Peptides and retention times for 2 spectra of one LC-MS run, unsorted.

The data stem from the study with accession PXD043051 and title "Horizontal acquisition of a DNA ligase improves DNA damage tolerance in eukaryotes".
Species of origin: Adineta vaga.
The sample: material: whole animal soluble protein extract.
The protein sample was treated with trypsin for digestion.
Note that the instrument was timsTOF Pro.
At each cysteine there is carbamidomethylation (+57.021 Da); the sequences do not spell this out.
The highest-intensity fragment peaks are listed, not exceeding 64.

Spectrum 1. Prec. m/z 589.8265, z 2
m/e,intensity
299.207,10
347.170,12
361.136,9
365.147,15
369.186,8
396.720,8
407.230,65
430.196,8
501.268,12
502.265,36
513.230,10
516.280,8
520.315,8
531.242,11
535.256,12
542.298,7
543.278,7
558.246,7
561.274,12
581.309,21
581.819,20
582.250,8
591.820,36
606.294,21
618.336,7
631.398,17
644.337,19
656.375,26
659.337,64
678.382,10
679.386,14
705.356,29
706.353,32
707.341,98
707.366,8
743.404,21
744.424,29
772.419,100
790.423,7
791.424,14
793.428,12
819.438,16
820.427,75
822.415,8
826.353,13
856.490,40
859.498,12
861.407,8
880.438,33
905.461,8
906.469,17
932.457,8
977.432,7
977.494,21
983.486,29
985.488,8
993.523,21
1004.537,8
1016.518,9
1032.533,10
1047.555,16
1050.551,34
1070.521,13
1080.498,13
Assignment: KGISDSALPYK
Match confidence: 99%
Identified fragments: {"299.207": "b3+", "361.136": "int SDSA", "407.230": "y3+", "501.268": "b5+", "520.315": "y4+", "581.309": "precursor-NH3++", "659.337": "b7+", "678.382": "y6+", "744.424": "a8+", "772.419": "b8+", "880.438": "y8+", "993.523": "y9+", "1004.537": "a10+", "1032.533": "b10+", "1050.551": "y10+"}
RT: 25.4 min

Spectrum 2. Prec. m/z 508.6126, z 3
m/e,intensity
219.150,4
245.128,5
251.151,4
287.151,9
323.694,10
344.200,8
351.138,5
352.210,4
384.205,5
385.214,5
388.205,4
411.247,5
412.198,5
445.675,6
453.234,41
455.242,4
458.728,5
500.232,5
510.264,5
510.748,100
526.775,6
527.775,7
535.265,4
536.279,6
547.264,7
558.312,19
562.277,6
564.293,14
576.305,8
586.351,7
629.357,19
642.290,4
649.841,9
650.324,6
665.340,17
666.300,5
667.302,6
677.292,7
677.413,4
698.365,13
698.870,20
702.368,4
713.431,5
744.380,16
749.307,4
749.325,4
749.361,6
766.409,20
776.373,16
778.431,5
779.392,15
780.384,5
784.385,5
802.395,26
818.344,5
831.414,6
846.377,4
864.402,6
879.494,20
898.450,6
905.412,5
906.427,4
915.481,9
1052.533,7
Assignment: KPFVHLHTQFNR
Match confidence: 99%
Identified fragments: {"526.775": "y8++", "547.264": "y4-NH3+", "564.293": "y4+", "576.305": "y9++", "649.841": "y10++", "665.340": "y5+", "698.365": "y11++", "698.870": "y11++ 13C", "784.385": "y6-H2O+", "802.395": "y6+", "898.450": "y7-NH3+", "915.481": "y7+", "1052.533": "y8+"}
RT: 23.2 min